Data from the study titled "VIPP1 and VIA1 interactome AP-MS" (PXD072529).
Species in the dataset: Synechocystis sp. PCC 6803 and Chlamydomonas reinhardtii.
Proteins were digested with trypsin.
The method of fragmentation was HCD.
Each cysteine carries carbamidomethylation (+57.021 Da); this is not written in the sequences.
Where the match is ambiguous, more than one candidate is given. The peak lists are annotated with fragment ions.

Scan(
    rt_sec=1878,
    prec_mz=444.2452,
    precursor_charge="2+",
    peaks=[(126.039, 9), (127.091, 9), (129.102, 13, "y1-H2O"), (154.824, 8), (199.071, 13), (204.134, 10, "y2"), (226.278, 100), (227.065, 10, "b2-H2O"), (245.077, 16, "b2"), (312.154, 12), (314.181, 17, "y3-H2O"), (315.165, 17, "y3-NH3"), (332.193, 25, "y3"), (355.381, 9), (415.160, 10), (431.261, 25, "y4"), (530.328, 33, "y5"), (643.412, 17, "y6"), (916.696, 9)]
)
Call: EDIVVQGK
Assignment confidence: 99%
Also possible: n/a
Chemical formula: C38H66N10O14; Monoisotopic mass: 886.4760 Da; Precursor error: -0.2 ppm; Intensity explained: 51%; Bonds covered: 5 of 7; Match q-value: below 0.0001; Protein's organism: Chlamydomonas reinhardtii; Precursor neutral mass: 886.476 Da; Residues the ladder does not order: E1-D2, G7-K8